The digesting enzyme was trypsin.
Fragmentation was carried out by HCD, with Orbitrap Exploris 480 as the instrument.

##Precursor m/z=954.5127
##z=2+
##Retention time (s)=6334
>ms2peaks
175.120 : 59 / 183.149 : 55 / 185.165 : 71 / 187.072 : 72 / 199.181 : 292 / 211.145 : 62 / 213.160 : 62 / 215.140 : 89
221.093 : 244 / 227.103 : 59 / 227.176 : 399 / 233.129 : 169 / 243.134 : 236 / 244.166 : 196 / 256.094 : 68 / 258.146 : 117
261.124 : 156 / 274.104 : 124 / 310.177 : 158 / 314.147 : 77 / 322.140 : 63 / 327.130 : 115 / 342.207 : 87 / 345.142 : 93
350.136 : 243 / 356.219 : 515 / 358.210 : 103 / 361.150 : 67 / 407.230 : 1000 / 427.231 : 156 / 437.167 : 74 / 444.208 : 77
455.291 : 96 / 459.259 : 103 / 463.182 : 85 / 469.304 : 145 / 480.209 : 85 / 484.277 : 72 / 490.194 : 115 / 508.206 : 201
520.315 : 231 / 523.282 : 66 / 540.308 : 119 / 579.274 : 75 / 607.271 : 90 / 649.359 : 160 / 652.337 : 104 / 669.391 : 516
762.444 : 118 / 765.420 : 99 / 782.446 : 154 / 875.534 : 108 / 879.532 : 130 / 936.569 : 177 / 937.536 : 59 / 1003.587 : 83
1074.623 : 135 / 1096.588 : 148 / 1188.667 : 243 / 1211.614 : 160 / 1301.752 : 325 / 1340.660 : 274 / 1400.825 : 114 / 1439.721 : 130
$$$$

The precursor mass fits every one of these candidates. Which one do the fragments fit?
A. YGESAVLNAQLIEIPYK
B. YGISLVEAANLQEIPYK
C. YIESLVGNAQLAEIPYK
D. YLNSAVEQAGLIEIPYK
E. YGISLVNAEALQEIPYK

Answer: A
b and y ions with a match: 16 for A, 5 for B, 4 for C, 7 for D and 5 for E.

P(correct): 0.99
Identified fragments: [(310.177, "y2+"), (407.230, "y3+"), (520.315, "y4+"), (649.359, "y5+"), (762.444, "y6+"), (875.534, "y7+"), (1003.587, "y8+"), (1074.623, "y9+"), (1188.667, "y10+"), (1301.752, "y11+"), (1400.825, "y12+"), (221.093, "b2+"), (350.136, "b3+"), (437.167, "b4+"), (508.206, "b5+"), (607.271, "b6+"), (490.194, "b5-H2O+"), (322.140, "a3+"), (480.209, "a5+"), (256.094, "internal-GES-H2O"), (258.146, "internal-SAV"), (274.104, "internal-GES"), (314.147, "internal-NAQ"), (345.142, "internal-GESA"), (356.219, "internal-LIE"), (427.231, "internal-LNAQ"), (469.304, "internal-LIEI"), (484.277, "internal-QLIE")]